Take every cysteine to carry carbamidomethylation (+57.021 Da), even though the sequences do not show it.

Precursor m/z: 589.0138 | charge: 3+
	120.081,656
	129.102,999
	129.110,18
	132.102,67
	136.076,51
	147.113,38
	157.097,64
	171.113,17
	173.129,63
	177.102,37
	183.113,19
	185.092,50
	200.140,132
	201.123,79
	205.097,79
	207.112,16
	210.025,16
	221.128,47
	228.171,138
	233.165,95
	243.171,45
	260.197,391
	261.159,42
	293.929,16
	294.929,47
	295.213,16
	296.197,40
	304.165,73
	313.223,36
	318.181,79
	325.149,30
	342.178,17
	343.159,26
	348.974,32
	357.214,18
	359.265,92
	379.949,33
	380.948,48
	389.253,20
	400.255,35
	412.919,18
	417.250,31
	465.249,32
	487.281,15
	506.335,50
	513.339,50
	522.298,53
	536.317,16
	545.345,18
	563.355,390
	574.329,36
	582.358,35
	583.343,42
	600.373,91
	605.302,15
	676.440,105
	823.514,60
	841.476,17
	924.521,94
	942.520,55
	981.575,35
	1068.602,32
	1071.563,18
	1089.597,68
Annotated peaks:
120.081,immonium F
132.102,y1
157.097,internal-SP-CO
171.113,internal-LG
173.129,internal-LS-CO
177.102,internal-GF-CO
183.113,b2-NH3
185.092,internal-SP
200.140,b2
201.123,internal-LS
205.097,internal-GF
228.171,internal-VK
233.165,internal-FL-CO
243.171,y2-NH3
260.197,y2
261.159,internal-FL
295.213,b3-H2O
296.197,b3-NH3
304.165,internal-GFV
313.223,b3
318.181,internal-FLG
343.159,internal-PSGT
359.265,y3
400.255,b4
417.250,internal-LGFV
465.249,internal-FLGF
506.335,y4
513.339,b5
563.355,y5
574.329,y11-H2O²⁺
582.358,b6-H2O
600.373,b6
676.440,y6
823.514,y7
841.476,b9
924.521,b10-H2O
942.520,b10
981.575,y9
1068.602,y10
1089.597,b11
ID: AKLSLSPSGTFLGFVKL (confidence 0.99)
Modifications: none | Chemical formula: C84H137N19O22 | Precursor error: +0.6 ppm | Share of listed intensity explained: 68% | Bond coverage: 15 of 16 | Observed mass: 1764.020 Da

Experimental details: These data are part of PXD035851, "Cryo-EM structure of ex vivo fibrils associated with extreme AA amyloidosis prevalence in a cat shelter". This sample is of Felis catus origin. Sample details: strain: domestic short hair; material: kidney; health: AA amyloidosis with renal failure; setting: animal shelter. Protease: trypsin. Instrument used: Q Exactive. Fragmentation used: HCD.